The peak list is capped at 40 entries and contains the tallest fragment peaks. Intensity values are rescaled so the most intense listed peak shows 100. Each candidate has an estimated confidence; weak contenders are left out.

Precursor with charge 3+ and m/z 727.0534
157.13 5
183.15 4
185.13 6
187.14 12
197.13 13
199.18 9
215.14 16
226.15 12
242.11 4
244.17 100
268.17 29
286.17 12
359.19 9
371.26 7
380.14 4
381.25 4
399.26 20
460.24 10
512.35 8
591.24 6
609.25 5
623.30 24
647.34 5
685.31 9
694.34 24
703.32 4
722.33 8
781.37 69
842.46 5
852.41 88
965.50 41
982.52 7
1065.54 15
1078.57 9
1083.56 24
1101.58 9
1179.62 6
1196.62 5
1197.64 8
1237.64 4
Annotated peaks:
- internal-AL-CO, 157.13
- internal-AL, 185.13
- a_2, 187.14
- b_2-H2O, 197.13
- b_2, 215.14
- y_2-H2O, 226.15
- y_2, 244.17
- b_3-H2O, 268.17
- b_3, 286.17
- y_3, 359.19
- a_4, 371.26
- internal-YTD, 380.14
- b_4-H2O, 381.25
- b_4, 399.26
- y_4, 460.24
- b_5, 512.35
- y_5, 623.30
- y_6, 694.34
- y_7, 781.37
- b_8, 842.46
- y_8, 852.41
- y_9, 965.50
- b_10-H2O, 982.52
- y_10, 1078.57
- b_11-H2O, 1083.56
- b_11, 1101.58
- y_11, 1179.62
- b_12-NH3, 1197.64
Interpretation: LTALINDTTGTLIASAYTDPK (near certain)
PTMs: none
Formula: C96H159N23O34
Cleavages seen: 15 of 20
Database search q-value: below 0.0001
Species: Sordaria macrospora
Observed mass: 2178.138 Da

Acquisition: The sample was prepared from Sordaria macrospora. The sample: strain: R19027 (wild type); genotype: wild type; genome: PRJNA391581; material: mycelium; time: 7 days; medium: BMM liquid medium; method: trypsin digestion, pH 8. The peptides result from digestion with trypsin.